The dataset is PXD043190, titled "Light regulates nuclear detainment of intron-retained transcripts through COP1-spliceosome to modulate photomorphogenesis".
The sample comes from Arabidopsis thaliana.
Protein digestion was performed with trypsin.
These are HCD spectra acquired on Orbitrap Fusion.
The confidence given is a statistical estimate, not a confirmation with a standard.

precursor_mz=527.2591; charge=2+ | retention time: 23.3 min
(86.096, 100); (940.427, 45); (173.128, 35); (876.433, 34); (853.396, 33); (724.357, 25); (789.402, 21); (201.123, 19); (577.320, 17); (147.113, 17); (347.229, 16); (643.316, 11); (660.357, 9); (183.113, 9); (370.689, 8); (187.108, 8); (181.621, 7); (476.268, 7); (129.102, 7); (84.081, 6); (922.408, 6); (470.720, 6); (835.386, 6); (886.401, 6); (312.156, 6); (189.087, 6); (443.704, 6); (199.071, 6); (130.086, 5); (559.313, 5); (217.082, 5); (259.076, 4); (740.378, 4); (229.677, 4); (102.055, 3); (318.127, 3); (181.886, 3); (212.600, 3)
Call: LSEM[+15.9949]TESIK, 65%; alternatively ISEM[+15.9949]TESIK, 30%
Observed mass: 1052.504 Da
Fragment assignments for the leading candidate:
  84.08 imm(K-17)
  86.10 imm(L/I)
  102.06 imm(E)
  129.10 y1-18
  130.09 y1-17
  147.11 y1
  173.13 a2
  183.11 b2-18
  189.09 internal-SE-28
  199.07 internal-SE-18
  201.12 b2
  217.08 internal-SE
  312.16 b3-18
  318.13 internal-TES
  347.23 y3
  470.72 y8^2
  476.27 y4
  559.31 y5-18
  577.32 y5
  660.36 y6-64
  724.36 y6
  789.40 y7-64
  835.39 y7-18
  853.40 y7
  876.43 y8-64
  940.43 y8